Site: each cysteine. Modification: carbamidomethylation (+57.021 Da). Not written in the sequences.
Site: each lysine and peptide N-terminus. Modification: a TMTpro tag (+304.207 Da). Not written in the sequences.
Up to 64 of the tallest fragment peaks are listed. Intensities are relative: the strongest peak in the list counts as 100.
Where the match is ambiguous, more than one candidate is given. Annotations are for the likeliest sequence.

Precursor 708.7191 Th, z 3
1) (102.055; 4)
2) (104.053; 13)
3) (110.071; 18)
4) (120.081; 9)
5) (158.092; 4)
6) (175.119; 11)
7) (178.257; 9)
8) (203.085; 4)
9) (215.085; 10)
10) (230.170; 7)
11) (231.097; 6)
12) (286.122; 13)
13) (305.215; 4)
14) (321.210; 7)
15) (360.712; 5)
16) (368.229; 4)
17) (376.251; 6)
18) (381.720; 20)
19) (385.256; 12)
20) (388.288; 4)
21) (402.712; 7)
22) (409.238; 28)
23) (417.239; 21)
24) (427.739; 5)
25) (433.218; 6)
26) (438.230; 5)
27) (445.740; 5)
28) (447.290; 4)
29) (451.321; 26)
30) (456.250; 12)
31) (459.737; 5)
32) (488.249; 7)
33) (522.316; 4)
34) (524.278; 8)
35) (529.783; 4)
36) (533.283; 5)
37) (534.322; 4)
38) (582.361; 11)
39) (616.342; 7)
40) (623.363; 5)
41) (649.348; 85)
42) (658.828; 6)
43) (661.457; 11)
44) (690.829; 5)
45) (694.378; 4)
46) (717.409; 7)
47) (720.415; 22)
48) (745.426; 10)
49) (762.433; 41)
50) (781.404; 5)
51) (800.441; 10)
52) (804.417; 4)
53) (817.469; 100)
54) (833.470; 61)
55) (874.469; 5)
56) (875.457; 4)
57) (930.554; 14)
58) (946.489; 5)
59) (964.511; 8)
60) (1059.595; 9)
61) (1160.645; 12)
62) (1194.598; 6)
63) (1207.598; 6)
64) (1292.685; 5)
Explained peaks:
| m/z | ion |
|---|---|
| 175.119 | y1 +R |
| 385.256 | y3 +PI |
| 522.316 | y4 +H |
| 623.363 | y5 +T |
| 720.415 | y6 +P |
| 360.712 | y6^2 |
| 817.469 | y7 +P |
| 409.238 | y7^2 |
| 930.554 | y8 +L |
| 1059.595 | y9 +E |
| 1160.645 | y10 +T |
| 376.251 | b1 +A |
| 447.290 | b2 +A |
| 534.322 | b3 +S |
| 649.348 | b4 +D |
| 762.433 | b5 +I |
| 833.470 | b6 +A |
| 964.511 | b7 +M |
| 1194.598 | b9 +TE |
| 158.092 | y1-17 |
| 368.229 | y3-17 |
| 800.441 | y7-17 |
| 203.085 | internal AM |
| 231.097 | internal TE |
| 433.218 | internal PPTH |
| 102.055 | E immonium |
| 104.053 | M immonium |
| 110.071 | H immonium |
| 305.215 | whole tag |
Assignment: AASDIAMTELPPTHPIR
Probability correct: 99%
Modified residues: only the fixed ones
Calculated mass: 2123.1370 Da
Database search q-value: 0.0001
Source protein: 14-3-3 protein epsilon (Ywhae, P62259)
Residues: 154-170

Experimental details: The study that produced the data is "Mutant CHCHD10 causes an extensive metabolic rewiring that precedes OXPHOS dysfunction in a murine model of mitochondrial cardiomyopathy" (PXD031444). Species of origin: Mus musculus. Sample conditions: material: heart. Enzyme used for proteolysis: trypsin. Peptides were fragmented with HCD and the spectra were recorded on Orbitrap Fusion Lumos.